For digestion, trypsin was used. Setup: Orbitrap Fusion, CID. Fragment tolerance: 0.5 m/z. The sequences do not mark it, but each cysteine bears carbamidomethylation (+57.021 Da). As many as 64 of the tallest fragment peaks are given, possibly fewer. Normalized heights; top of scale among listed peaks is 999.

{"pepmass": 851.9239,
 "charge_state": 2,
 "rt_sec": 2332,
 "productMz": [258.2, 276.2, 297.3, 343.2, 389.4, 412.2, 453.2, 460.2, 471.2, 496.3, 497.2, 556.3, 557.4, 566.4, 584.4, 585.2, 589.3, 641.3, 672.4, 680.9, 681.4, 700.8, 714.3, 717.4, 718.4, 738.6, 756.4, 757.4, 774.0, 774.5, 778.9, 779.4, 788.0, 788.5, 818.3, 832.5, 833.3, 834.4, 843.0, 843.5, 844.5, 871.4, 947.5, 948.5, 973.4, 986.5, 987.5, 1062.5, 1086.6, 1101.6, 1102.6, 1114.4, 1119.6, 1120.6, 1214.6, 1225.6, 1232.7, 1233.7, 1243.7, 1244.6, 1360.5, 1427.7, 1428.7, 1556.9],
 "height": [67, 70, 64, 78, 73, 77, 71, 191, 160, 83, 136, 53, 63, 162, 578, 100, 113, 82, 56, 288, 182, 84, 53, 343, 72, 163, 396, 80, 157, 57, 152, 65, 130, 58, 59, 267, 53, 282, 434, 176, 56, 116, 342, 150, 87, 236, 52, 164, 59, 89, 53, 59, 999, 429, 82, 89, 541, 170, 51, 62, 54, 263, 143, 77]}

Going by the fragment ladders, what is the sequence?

With m/z 851.9239 and charge 2+, the precursor has a neutral mass of 1701.833 Da.

y series, C-terminal residue first, counted from water plus a proton (19.018):
y2 276.2: +257.2 = a gap that may be A + W, or C(+57.02) + P, or E + K/Q, or R + T (this step gives no order)
y3 389.4: +113.2 = L/I
y4 460.2: +70.8 = A
y5 589.3: +129.1 = E
y6 717.4: +128.1 = K/Q
y7 832.5: +115.1 = D
y8 947.5: +115.0 = D
y9 1062.5: +115.0 = D
y10 1119.6: +57.1 = G
y11 1232.7: +113.1 = L/I
Step from the final y ion to the whole peptide (MH+): 470.1 = residues not identified by this step

Here is the b series, read from the N-terminus and starting from a proton (1.007):
b? 343.2: +342.2 = a gap that may be R + W (this step gives no order)
b? 471.2: +128.0 = K/Q
b? 584.4: +113.2 = L/I
b? 641.3: +56.9 = G
b? 756.4: +115.1 = D
b? 871.4: +115.0 = D
b? 986.5: +115.1 = D
b? 1114.4: +127.9 = K/Q
b? 1243.7: +129.3 = E
b? 1427.7: +184.0 = a gap that may be A + L/I, or P + S (this step gives no order)
b? 1556.9: +129.2 = E
(MH+ - H2O) less the final b ion: 127.9 = K/Q

Reading, N- to C-terminus: {342.2}(K/Q)LGDDD(K/Q)EALE(K/Q) (unresolved stretches are given as masses). L stands for leucine or isoleucine, which have the same mass.

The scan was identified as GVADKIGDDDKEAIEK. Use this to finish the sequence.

GVAD accounts for the 342.2 gap (calc. 342.154).
Peptide mass: 1701.842 Da (calculated).

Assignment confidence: 99%
Explained peaks:
258.2 y2-H2O
276.2 y2
343.2 b4
389.4 y3
453.2 b5-H2O
460.2 y4
471.2 b5
556.3 a6
566.4 b6-H2O
584.4 b6
585.2 b6 iso1
589.3 y5
641.3 b7
680.9 y12++
714.3 b14++
717.4 y6
718.4 y6 iso1
738.6 y13++
756.4 b8
757.4 b8 iso1
774.0 y14++
778.9 b15++
832.5 y7
833.3 y7 iso1
843.0 parent-H2O++
871.4 b9
947.5 y8
948.5 y8 iso1
986.5 b10
987.5 b10 iso1
1062.5 y9
1086.6 a11
1101.6 y10-H2O
1114.4 b11
1119.6 y10
1120.6 y10 iso1
1214.6 y11-H2O
1225.6 b12-H2O
1232.7 y11
1233.7 y11 iso1
1243.7 b12
1427.7 b14
1428.7 b14 iso1
1556.9 b15